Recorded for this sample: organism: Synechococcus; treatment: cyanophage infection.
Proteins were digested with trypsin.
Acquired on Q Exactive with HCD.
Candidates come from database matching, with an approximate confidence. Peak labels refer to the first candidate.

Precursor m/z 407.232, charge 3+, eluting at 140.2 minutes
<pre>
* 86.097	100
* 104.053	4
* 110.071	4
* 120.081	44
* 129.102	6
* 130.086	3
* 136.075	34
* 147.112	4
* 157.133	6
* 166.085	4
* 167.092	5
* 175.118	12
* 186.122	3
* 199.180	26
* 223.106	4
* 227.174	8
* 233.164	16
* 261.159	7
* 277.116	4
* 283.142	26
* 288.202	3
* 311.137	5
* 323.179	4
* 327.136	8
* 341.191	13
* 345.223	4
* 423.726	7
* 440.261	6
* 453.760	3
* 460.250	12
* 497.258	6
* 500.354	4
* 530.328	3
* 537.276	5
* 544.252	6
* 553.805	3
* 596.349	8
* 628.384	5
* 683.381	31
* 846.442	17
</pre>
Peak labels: 147.112 (y1), 341.191 (y2), 440.261 (y3), 596.349 (y5), 683.381 (y6), 846.442 (y7), 423.726 (y7(2+)), 497.258 (y8(2+)), 553.805 (y9(2+)), 227.174 (b2), 129.102 (y1-18), 130.086 (y1-17), 323.179 (y2-18), 199.180 (a2), 233.164 (int(LF-28)), 261.159 (int(LF)), 283.142 (int(FY-28)), 311.137 (int(FY)), 86.097 (imm(L/I)), 110.071 (imm(H)), 120.081 (imm(F)), 136.075 (imm(Y))
Peptide: ILFYSGVVH[Carbamidomethyl]K (high, 90%)
Formula: C59H90N14O14 | Calculated monoisotopic mass: 1218.6761 Da | Intensity explained: 80% | Backbone bonds with an ion: 8 of 9 | Observed mass: 1218.674 Da | Order not fixed by the main ion series: G6-V7